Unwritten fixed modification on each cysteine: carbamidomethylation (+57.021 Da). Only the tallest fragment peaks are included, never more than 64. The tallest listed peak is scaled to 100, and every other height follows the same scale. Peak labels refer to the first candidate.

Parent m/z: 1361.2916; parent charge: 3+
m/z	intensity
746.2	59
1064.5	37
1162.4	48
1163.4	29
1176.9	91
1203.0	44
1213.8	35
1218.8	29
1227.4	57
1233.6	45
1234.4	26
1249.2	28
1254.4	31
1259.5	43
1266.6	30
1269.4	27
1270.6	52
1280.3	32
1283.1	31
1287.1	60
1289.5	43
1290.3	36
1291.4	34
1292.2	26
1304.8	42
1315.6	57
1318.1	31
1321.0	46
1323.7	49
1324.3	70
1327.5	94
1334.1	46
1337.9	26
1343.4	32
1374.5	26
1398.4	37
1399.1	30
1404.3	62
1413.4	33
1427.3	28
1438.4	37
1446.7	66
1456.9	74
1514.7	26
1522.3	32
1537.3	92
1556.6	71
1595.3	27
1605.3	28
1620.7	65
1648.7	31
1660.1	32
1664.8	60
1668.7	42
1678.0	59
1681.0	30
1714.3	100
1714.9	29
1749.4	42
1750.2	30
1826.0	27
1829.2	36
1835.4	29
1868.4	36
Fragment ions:
746.2: y8
1162.4: y12
1374.5: y14
1399.1: y26^2
1620.7: y30^2
1714.3: y32^2
1749.4: y33^2
1266.6: y36^3
1304.8: y37^3
1668.7: b31^2
1826.0: b35^2
1269.4: b13-NH3
1163.4: y12 isotope
Leading candidate: IGN(+0.98)EGLAADLTDDPDTEEALKEFDFLVTAEDGEGAGEAR
Certainty: 55%
Competing matches: IGNEGLAADLTDDPDTEEALKEFDFLVTAEDGEGAGEAR via the M+1 peak 20%; none of these 25%
Measured neutral mass: 4080.853 Da

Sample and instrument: Enzyme used for proteolysis: trypsin. The spectra were recorded with CID fragmentation. Low-resolution MS/MS; allow 0.5 m/z on fragment masses.